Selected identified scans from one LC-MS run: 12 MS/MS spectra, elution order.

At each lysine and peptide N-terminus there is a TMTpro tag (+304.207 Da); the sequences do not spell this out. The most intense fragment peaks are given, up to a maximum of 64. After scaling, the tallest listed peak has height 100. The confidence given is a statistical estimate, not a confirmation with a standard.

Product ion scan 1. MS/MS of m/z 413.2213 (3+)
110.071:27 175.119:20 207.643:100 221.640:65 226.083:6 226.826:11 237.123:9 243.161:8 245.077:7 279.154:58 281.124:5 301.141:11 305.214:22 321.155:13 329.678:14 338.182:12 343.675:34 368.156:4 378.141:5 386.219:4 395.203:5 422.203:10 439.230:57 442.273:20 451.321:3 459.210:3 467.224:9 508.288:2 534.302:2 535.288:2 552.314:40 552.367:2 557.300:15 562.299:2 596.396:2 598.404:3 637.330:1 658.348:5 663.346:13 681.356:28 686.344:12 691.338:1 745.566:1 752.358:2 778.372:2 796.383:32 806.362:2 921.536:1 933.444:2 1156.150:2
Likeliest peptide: HDEITYR
Assignment confidence: 99%
Labelled peaks: y1+ at 175.12; y2+ at 338.18; y3+ at 439.23; y4+ at 552.31; y5+ at 681.36; y6+ at 796.38; b1+ at 442.27; b1++ at 221.64; b2+ at 557.30; b2++ at 279.15; b3+ at 686.34; b3++ at 343.68; y2-NH3+ at 321.16; y3-NH3+ at 422.20; y4-H2O+ at 534.30; y4-NH3+ at 535.29; y5-H2O+ at 663.35; y6-H2O+ at 778.37; a3+ at 658.35; internal DE at 245.08; internal DEIT at 459.21; imm H at 110.07; cleaved tag at 305.21

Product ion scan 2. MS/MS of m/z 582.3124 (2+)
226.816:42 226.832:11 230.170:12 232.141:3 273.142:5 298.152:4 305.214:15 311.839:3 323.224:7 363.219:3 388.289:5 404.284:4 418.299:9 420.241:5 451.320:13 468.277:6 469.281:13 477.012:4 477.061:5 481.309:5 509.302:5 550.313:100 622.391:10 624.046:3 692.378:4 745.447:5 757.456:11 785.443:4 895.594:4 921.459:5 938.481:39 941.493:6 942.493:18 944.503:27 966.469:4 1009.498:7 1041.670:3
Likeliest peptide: GFLYM(ox)GR
Assignment confidence: 90%
Labelled peaks: y2+ at 232.14; b2+ at 509.30; b3+ at 622.39; b4+ at 785.44; a2+ at 481.31; a4+ at 757.46; prec-CH4SO++ at 550.31; cleaved tag at 305.21

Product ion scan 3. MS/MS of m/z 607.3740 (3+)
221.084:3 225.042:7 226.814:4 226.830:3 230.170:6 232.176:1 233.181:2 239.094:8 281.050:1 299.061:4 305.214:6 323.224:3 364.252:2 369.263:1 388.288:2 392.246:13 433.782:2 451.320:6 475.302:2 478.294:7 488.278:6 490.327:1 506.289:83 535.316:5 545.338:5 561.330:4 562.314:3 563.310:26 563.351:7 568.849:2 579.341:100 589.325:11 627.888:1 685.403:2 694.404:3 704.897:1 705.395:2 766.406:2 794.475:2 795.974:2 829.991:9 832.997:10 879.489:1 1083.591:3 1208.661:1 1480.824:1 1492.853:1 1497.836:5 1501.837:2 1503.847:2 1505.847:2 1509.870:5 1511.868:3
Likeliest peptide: KELFQDK
Assignment confidence: 90%
Labelled peaks: y1+ at 451.32; y3+ at 694.40; y6+ at 1083.59; b1++ at 369.26; b2++ at 433.78; b3++ at 490.33; b5++ at 627.89; b6++ at 685.40; cleaved tag at 305.21

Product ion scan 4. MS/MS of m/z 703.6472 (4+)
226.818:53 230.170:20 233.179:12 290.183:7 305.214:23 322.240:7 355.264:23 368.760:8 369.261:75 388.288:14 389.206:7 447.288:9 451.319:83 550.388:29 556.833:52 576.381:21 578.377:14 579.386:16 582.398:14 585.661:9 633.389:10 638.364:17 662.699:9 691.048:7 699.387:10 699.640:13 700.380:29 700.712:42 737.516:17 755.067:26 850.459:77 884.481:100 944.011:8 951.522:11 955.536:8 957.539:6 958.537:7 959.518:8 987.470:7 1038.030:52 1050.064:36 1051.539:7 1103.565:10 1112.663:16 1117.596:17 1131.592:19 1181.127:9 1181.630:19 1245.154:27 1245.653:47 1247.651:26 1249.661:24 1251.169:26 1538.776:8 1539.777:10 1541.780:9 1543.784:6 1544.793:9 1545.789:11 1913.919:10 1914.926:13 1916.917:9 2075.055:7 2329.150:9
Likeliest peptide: KPYDYPRPEMVNYVK
Assignment confidence: 99%
Labelled peaks: y1+ at 451.32; y2+ at 550.39; y11++ at 850.46; y14+ at 2075.06; y14++ at 1038.03; b1+ at 737.52; b1++ at 369.26; b4+ at 1112.66; b4++ at 556.83; b5++ at 638.36; b9+++ at 585.66; b12++ at 1050.06; b12+++ at 700.38; b13++ at 1131.59; b14++ at 1181.13; prec-NH3++++ at 699.39; cleaved tag at 305.21; prec-NH3++++ iso1 at 699.64; b12+++ iso1 at 700.71; b14++ iso1 at 1181.63

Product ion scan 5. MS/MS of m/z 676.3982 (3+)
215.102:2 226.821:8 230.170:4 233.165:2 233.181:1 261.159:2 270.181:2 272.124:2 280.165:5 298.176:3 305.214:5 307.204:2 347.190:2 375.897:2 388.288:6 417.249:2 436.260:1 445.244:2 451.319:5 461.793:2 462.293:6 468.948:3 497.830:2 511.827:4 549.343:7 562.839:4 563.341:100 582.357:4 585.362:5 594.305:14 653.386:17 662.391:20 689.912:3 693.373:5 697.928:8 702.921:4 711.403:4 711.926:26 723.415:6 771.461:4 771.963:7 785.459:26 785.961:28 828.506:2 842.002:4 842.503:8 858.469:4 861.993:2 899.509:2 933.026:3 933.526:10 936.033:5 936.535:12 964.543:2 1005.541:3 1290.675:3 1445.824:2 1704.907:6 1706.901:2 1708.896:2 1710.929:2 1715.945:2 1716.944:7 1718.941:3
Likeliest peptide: KGEVFFEMK
Assignment confidence: 90%
Labelled peaks: y1+ at 451.32; y2+ at 582.36; y3+ at 711.40; y4+ at 858.47; y5+ at 1005.54; y8+ at 1290.68; b3++ at 462.29; b4++ at 511.83; b5++ at 585.36; b7+ at 1445.82; b7++ at 723.42; cleaved tag at 305.21

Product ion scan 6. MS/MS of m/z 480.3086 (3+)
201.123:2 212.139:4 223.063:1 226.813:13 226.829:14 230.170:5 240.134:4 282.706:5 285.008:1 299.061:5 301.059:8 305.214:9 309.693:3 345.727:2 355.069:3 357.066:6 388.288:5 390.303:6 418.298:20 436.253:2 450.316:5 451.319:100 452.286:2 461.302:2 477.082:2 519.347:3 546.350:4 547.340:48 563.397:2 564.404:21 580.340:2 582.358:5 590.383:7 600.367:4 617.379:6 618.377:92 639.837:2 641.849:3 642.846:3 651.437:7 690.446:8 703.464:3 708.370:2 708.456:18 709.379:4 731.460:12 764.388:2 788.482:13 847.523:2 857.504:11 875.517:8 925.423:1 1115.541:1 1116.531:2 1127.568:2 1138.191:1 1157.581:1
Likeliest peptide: IEALGSLK
Assignment confidence: 99%
Labelled peaks: y1+ at 451.32; y2+ at 564.40; y2++ at 282.71; y3+ at 651.44; y4+ at 708.46; b1+ at 418.30; b2+ at 547.34; b3+ at 618.38; b4+ at 731.46; b5+ at 788.48; b6+ at 875.52; y4-H2O+ at 690.45; y4-H2O++ at 345.73; b3-H2O+ at 600.37; b6-H2O+ at 857.50; a1+ at 390.30; a2+ at 519.35; a3+ at 590.38; a4+ at 703.46; a6+ at 847.52; internal SL at 201.12; cleaved tag at 305.21

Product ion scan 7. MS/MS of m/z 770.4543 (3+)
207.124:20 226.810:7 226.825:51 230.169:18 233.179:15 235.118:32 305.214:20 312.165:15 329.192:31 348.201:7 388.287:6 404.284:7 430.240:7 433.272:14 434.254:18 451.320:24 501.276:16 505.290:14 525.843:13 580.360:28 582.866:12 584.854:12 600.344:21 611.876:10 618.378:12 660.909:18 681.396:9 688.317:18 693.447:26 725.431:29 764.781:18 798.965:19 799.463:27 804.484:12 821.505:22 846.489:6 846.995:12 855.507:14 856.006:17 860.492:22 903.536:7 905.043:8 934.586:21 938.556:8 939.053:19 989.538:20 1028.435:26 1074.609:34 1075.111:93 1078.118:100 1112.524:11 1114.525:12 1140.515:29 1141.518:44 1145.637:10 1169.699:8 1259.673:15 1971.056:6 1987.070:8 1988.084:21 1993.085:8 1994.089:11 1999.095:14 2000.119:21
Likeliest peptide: EALKNGVEFIVATPGR
Assignment confidence: 99%
Labelled peaks: y3+ at 329.19; y4+ at 430.24; y5+ at 501.28; y6+ at 600.34; y8+ at 860.49; y9+ at 989.54; y11+ at 1145.64; y12+ at 1259.67; y13++ at 846.49; y15++ at 938.56; b1+ at 434.25; b2+ at 505.29; b3+ at 618.38; b4++ at 525.84; b5++ at 582.87; b7++ at 660.91; b8++ at 725.43; b9++ at 798.97; b10++ at 855.51; b11++ at 905.04; y3-NH3+ at 312.17; b10-NH3++ at 847.00; prec-NH3+++ at 764.78; cleaved tag at 305.21; b9++ iso1 at 799.46; b10++ iso1 at 856.01

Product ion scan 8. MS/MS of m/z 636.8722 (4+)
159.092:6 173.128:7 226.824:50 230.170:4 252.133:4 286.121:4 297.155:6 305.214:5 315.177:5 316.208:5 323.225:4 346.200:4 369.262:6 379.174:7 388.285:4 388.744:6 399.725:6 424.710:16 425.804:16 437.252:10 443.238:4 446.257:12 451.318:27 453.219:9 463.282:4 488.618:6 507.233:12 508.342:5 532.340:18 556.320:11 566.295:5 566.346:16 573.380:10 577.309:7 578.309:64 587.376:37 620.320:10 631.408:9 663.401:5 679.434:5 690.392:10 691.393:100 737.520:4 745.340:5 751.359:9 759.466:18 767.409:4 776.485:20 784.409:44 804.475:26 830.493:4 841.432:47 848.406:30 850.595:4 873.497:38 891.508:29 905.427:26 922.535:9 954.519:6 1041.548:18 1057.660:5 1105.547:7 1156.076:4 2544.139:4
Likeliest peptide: LNVQYPTAPQAPLAPLDK
Assignment confidence: 90%
Labelled peaks: y1+ at 451.32; y2+ at 566.35; y3+ at 679.43; y4+ at 776.49; y4++ at 388.74; y7+ at 1057.66; b2+ at 532.34; b3+ at 631.41; b4+ at 759.47; b5+ at 922.54; y5-NH3+ at 830.49; cleaved tag at 305.21
Probably co-isolated: SADLISIGPMLQGM(ox)R, charge 3, m/z 637.01; its peaks: y3+ at 379.17; b2+ at 463.28; y4+ at 507.23; b3+ at 578.31; y5+ at 620.32; b4+ at 691.39; y6+ at 751.36; b5+ at 804.48; y7+ at 848.41; b6+ at 891.51; y8+ at 905.43; y10+ at 1105.55

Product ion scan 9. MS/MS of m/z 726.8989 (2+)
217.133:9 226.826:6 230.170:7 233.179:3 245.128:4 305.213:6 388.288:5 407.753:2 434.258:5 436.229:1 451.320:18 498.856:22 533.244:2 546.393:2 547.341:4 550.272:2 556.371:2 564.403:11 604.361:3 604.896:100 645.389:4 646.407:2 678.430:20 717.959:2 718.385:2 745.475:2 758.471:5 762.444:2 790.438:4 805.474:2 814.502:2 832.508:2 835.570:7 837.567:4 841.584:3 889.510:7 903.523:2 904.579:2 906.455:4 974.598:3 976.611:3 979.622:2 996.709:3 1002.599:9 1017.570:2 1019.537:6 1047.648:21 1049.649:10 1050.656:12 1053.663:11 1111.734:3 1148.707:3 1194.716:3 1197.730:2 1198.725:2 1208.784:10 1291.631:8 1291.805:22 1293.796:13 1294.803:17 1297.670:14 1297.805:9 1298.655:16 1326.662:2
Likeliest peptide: EIGWLNFNR
Assignment confidence: 90%
Labelled peaks: y3+ at 436.23; y4+ at 550.27; y7+ at 906.46; y8+ at 1019.54; b1+ at 434.26; b2+ at 547.34; b3+ at 604.36; b4+ at 790.44; b5+ at 903.52; b6+ at 1017.57; y4-NH3+ at 533.24; a4+ at 762.44; prec-NH3++ at 718.39; cleaved tag at 305.21

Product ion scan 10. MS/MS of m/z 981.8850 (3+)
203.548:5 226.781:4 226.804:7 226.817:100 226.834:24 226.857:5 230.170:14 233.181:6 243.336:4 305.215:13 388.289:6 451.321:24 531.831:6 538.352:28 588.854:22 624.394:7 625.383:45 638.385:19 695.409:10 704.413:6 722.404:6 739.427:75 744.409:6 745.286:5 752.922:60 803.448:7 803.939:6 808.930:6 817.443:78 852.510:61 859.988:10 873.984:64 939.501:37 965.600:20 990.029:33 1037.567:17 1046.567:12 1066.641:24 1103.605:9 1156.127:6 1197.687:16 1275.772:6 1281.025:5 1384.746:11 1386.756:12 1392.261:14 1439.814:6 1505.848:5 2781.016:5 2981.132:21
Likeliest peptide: PNNKNVNDELMTLLNSSK
Assignment confidence: 99%
Labelled peaks: y1+ at 451.32; y2+ at 538.35; y3+ at 625.38; y4+ at 739.43; y5+ at 852.51; y6+ at 965.60; y7+ at 1066.64; y8+ at 1197.69; y10+ at 1439.81; b4++ at 531.83; b5++ at 588.85; b6+ at 1275.77; b6++ at 638.39; b7++ at 695.41; b8++ at 752.92; b9++ at 817.44; b10++ at 873.98; b11++ at 939.50; b12++ at 990.03; b13++ at 1046.57; y4-NH3+ at 722.40; b8-NH3++ at 744.41; b9-NH3++ at 808.93; b13-H2O++ at 1037.57; cleaved tag at 305.22

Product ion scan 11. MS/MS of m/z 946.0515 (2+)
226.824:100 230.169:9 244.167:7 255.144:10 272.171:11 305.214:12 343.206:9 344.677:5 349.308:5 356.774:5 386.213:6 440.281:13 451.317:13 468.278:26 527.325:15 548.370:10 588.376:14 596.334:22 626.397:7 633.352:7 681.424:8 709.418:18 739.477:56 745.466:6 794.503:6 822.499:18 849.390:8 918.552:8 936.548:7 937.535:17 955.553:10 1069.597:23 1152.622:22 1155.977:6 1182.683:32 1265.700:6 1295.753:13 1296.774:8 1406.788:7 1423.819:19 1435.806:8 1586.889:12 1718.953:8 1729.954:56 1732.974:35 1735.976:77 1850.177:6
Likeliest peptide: YQLLNTDLVAIAPR
Assignment confidence: 99%
Labelled peaks: y2+ at 272.17; y3+ at 343.21; y5+ at 527.33; y6+ at 626.40; y7+ at 739.48; y9+ at 955.55; y10+ at 1069.60; y11+ at 1182.68; y12+ at 1295.75; y13+ at 1423.82; b1+ at 468.28; b2+ at 596.33; b3+ at 709.42; b4+ at 822.50; b5+ at 936.55; b7+ at 1152.62; b8+ at 1265.70; b10+ at 1435.81; y2-NH3+ at 255.14; y13-NH3+ at 1406.79; a1+ at 440.28; a3+ at 681.42; a4+ at 794.50; prec-NH3++ at 937.54; cleaved tag at 305.21

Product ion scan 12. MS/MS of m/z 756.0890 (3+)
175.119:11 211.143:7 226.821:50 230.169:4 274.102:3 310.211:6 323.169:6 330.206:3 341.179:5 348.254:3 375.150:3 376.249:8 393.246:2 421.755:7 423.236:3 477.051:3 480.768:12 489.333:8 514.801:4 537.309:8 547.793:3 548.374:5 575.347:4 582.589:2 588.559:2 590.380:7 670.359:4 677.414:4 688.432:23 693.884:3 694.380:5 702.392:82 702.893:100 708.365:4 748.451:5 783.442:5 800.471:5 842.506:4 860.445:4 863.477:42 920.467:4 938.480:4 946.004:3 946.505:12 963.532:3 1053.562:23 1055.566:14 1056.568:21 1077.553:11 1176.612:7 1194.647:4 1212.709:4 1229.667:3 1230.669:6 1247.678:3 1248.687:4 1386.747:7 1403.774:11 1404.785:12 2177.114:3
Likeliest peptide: ALTSADPLVMYLNEIRR
Assignment confidence: 99%
Labelled peaks: y1+ at 175.12; y6+ at 800.47; y7+ at 963.53; y8++ at 547.79; y11+ at 1403.77; y11++ at 702.39; y16++ at 946.00; b1+ at 376.25; b2+ at 489.33; b3+ at 590.38; b4+ at 677.41; b5+ at 748.45; b6+ at 863.48; y5-NH3+ at 670.36; y6-NH3+ at 783.44; y7-NH3+ at 946.51; y8-NH3+ at 1077.55; y9-NH3+ at 1176.61; y11-NH3+ at 1386.75; y11-NH3++ at 693.88; a1+ at 348.25; internal SAD at 274.10; internal PLV at 310.21; internal TSAD at 375.15; y11-NH3++ iso1 at 694.38; y11++ iso1 at 702.89; y11+ iso1 at 1404.79

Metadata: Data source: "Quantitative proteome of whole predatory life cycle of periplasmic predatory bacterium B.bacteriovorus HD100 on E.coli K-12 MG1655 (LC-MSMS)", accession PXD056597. The sample is from Bdellovibrio bacteriovorus HD100. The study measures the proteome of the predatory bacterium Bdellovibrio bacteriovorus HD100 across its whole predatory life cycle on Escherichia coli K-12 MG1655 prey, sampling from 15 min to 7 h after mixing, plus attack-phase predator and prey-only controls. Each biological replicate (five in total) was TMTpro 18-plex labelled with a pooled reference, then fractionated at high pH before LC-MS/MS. Recorded for this sample: strain: HD100 and K-12 MG1655; material: cell pellet; genotype: wild type; medium: Ca/HEPES buffer. Proteins were digested with trypsin. Mass spectrometer used: Orbitrap Fusion Lumos.